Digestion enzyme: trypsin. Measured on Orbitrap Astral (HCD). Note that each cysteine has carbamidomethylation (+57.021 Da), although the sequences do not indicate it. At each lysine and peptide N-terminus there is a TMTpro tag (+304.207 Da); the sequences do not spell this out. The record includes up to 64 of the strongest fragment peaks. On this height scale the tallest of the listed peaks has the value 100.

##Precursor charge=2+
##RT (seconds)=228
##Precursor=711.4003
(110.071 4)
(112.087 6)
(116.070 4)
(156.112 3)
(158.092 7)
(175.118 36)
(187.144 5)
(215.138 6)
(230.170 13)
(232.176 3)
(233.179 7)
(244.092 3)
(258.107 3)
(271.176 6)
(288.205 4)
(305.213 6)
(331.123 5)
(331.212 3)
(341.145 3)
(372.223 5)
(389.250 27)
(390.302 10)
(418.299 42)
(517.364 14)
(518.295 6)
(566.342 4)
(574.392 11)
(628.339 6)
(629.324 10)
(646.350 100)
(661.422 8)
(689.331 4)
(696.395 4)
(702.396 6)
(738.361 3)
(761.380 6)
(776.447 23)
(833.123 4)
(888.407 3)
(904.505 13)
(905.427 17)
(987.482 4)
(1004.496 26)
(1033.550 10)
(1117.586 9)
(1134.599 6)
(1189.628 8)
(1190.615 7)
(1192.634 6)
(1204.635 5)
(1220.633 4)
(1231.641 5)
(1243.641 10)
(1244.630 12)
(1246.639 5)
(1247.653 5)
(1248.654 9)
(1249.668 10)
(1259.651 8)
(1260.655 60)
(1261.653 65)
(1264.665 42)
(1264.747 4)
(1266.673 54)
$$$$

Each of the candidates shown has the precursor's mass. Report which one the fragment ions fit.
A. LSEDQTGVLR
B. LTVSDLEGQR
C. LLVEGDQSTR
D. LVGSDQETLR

D; LVGSDQETLR. Matched b and y ions per candidate: 5 for A, 3 for B, 3 for C and 16 for D.

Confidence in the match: confident
Fragment annotation: imm. R-NH3 = 112.087 | y1-NH3 = 158.092 | y1 = 175.118 | internal-TL-CO = 187.144 | internal-TL = 215.138 | internal-DQ = 244.092 | internal-QE = 258.107 | y2-NH3 = 271.176 | y2 = 288.205 | intact tag = 305.213 | internal-SDQ = 331.123 | y3-NH3 = 372.223 | y3 = 389.250 | a1 = 390.302 | b1 = 418.299 | b2 = 517.364 | y4 = 518.295 | b3 = 574.392 | y5-H2O = 628.339 | y5-NH3 = 629.324 | y5 = 646.350 | b4 = 661.422 | p-H2O(2+) = 702.396 | y6 = 761.380 | b5 = 776.447 | y8-NH3 = 888.407 | b6 = 904.505 | y8 = 905.427 | y9-NH3 = 987.482 | y9 = 1004.496 | b7 = 1033.550 | b8-NH3 = 1117.586 | b8 = 1134.599